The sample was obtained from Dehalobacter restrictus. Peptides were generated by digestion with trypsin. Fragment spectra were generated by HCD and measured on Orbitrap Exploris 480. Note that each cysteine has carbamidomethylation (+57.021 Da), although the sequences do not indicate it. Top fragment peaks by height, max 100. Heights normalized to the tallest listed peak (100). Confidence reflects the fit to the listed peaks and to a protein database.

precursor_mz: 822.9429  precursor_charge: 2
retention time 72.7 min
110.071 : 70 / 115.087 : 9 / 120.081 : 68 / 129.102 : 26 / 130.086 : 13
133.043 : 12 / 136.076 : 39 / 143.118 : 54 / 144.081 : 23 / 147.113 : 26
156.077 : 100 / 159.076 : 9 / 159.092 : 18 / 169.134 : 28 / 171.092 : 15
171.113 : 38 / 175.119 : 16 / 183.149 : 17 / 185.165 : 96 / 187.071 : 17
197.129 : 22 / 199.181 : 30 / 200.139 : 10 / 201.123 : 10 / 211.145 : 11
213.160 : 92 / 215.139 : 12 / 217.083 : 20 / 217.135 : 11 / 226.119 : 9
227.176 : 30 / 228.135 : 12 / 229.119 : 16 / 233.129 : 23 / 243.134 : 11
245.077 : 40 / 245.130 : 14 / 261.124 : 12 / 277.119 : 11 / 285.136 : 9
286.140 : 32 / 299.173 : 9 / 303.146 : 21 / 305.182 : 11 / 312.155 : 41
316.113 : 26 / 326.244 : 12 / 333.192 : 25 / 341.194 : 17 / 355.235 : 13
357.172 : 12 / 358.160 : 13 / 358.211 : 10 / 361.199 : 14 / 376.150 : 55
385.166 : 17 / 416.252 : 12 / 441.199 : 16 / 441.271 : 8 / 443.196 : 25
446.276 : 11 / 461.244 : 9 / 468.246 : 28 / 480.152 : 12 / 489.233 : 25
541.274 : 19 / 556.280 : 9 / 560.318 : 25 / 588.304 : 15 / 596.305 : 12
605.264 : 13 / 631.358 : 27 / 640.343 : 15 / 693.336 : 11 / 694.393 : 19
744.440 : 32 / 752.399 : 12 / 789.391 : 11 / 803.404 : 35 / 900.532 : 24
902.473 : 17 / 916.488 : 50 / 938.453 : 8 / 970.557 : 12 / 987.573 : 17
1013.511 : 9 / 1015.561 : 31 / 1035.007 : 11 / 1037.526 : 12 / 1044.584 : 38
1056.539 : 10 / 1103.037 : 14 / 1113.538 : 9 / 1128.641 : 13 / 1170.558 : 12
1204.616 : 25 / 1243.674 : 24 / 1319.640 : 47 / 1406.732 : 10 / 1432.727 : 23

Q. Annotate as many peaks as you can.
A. 147.113 [y1]; 333.192 [y2]; 446.276 [y3]; 560.318 [y4]; 631.358 [y5]; 744.440 [y6]; 900.532 [y8]; 1044.584 [y10]; 1204.616 [y11]; 1319.640 [y12]; 1432.727 [y13]; 213.160 [b2]; 326.244 [b3]; 441.271 [b4]; 129.102 [y1-H2O]; 130.086 [y1-NH3]; 185.165 [a2]; 299.173 [int. LAN]; 133.043 [imm C(cam)]; 159.092 [imm W]

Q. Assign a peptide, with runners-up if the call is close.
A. VLLDCGSGVLANLWK, 99%

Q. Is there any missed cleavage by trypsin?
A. No, none.

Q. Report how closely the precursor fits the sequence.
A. The calculated m/z is 822.9425, so the error is +0.4 ppm.